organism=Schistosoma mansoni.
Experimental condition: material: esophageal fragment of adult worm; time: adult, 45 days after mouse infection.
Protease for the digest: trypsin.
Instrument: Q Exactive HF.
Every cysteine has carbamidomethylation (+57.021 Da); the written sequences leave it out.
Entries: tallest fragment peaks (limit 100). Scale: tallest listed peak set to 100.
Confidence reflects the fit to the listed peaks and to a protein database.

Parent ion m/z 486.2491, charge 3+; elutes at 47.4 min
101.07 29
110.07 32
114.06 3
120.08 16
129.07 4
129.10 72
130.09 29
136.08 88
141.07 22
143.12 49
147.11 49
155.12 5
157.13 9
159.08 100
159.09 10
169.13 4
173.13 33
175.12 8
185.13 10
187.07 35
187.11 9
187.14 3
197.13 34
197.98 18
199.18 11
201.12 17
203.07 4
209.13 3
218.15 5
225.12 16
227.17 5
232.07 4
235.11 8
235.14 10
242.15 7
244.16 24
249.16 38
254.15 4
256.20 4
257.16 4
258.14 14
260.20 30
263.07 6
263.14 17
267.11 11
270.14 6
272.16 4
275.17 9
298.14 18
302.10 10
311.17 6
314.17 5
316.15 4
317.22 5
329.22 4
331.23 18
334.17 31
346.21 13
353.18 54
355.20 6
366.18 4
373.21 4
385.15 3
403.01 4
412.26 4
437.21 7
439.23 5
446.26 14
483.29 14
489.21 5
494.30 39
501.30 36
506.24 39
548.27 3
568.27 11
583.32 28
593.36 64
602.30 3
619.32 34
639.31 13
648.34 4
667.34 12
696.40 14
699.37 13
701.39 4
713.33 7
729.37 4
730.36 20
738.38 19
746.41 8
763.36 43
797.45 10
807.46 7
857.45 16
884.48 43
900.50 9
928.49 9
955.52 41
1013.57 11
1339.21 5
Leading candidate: DADSIASTIHEVAK
Estimated confidence: 0.90
Alternatives: none
Chemical formula: C61H101N17O24
Calculated monoisotopic mass: 1455.7205 Da
Error: +3.4 ppm
Bond coverage: 11 of 13
Protein: Serine/threonine-protein kinase DDB_G0282963 (A0A3Q0KVL5)
Protein's organism: Schistosoma mansoni
Peaks accounted for:
| m/z | ion |
|---|---|
| 110.07 | immonium H |
| 129.10 | y1-H2O |
| 130.09 | y1-NH3 |
| 147.11 | y1 |
| 159.08 | a2 |
| 187.07 | b2 |
| 201.12 | y2-NH3 |
| 218.15 | y2 |
| 254.15 | internal SIA-H2O |
| 272.16 | internal SIA |
| 298.14 | internal DSI-H2O |
| 302.10 | b3 |
| 316.15 | internal DSI |
| 317.22 | y3 |
| 366.18 | internal HEV |
| 373.21 | internal IAST |
| 437.21 | internal HEVA |
| 439.23 | internal STIH |
| 446.26 | y4 |
| 506.24 | b10++ |
| 583.32 | y5 |
| 696.40 | y6 |
| 797.45 | y7 |
| 884.48 | y8 |
| 955.52 | y9 |
Further peaks fit a co-eluting peptide: KTVTAM[Oxidation]DVVYALK (3+), giving y2 260.20, b3 329.22, y3 331.23, y4 494.30, b5 501.30, y5 593.36, b6 648.34, b7 763.36, y7 807.46